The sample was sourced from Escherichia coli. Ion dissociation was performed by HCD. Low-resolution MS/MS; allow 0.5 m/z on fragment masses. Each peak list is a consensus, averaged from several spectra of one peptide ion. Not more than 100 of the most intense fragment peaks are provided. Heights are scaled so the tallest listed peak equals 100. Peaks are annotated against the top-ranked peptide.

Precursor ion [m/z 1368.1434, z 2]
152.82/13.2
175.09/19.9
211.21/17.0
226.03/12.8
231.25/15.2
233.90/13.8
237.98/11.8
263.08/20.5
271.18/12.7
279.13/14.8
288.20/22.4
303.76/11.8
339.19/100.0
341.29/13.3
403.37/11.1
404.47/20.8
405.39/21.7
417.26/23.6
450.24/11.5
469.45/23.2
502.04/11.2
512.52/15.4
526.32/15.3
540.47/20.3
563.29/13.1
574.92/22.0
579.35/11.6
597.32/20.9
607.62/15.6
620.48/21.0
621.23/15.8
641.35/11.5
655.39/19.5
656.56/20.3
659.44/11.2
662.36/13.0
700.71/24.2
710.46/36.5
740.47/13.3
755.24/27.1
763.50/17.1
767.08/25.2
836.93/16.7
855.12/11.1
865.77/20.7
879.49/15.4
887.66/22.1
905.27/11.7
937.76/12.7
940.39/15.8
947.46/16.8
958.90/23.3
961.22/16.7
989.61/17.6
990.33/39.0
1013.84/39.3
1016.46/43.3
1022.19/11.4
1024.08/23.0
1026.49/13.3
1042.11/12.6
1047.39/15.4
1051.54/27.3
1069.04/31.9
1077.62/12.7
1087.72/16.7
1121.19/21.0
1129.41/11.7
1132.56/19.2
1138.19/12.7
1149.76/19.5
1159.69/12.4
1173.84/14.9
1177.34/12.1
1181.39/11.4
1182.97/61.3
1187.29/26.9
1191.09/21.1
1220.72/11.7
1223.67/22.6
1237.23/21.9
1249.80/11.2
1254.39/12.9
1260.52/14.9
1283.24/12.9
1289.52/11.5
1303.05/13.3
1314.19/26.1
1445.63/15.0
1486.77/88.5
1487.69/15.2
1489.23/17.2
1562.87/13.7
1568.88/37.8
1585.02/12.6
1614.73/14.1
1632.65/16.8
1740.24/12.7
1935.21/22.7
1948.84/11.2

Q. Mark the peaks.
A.
175.09	y(1) +R
288.20	y(2) +L
417.26	y(3) +E
887.66	y(7)
1016.46	y(8) +E
1260.52	y(10) +ED
1486.77	y(12) +PE
1614.73	y(13) +Q
1013.84	y(17)^2
1077.62	y(18)^2 +Q
1182.97	y(20)^2 +PL
469.45	b(4)
710.46	b(6) +LQ
1249.80	b(11)
271.18	y(2)-NH3
231.25	a(2)
1487.69	y(12) iso1

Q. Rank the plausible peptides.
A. EEIPLQPAGWQPEEDENQLDELR 99%